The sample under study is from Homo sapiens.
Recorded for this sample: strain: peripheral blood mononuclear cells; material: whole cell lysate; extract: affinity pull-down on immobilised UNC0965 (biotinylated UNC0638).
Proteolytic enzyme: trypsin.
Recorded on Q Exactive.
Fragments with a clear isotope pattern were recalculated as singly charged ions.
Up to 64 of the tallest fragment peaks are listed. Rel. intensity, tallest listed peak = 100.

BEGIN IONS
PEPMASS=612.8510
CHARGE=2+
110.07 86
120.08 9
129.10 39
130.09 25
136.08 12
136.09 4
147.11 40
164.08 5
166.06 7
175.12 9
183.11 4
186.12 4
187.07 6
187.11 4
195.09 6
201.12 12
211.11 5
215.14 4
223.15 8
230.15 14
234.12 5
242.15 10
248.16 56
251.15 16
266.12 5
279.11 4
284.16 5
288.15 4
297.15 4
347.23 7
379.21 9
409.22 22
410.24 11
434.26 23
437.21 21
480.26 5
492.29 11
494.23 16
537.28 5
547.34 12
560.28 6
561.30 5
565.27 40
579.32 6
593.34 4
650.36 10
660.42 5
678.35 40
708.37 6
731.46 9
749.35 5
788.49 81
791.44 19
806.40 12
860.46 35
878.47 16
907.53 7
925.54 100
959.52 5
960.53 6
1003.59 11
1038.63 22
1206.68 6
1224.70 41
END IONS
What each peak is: imm H at 110.07; y1-H2O at 129.10; y1-NH3 at 130.09; y1 at 147.11; int. IS-H2O at 183.11; b2 at 187.07; int. SV at 187.11; int. HG at 195.09; int. IS at 201.12; int. LH-CO at 223.15; y2-H2O at 230.15; int. GAI at 242.15; y2 at 248.16; int. LH at 251.15; int. HGA at 266.12; int. SVT at 288.15; y3 at 347.23; int. LHGA at 379.21; a4 at 409.22; y4 at 434.26; b4 at 437.21; b5 at 494.23; a6 at 537.28; y5 at 547.34; b6 at 565.27; a7 at 650.36; y6 at 660.42; b7 at 678.35; y7 at 731.46; y8 at 788.49; b8 at 791.44; b9-H2O at 860.46; b9 at 878.47; y9-H2O at 907.53; y9 at 925.54; b10-H2O at 959.52; b10-H2O M+1 at 960.53; y10 at 1038.63; parent at 1224.70
Peptide call: ADLHGAIISVTK - 0.99
Modifications: none
Chemical formula: C54H93N15O17
Theoretical neutral mass: 1223.6874 Da
Mass error: +0.0 ppm
Intensity explained: 84%
Backbone bonds with an ion: 10 of 11
Source protein: Ribonuclease P protein subunit p29 (POP4, O95707)
Residues: 133-144
Species: Homo sapiens
Measured neutral mass: 1223.687 Da
Order taken from the database: A1-D2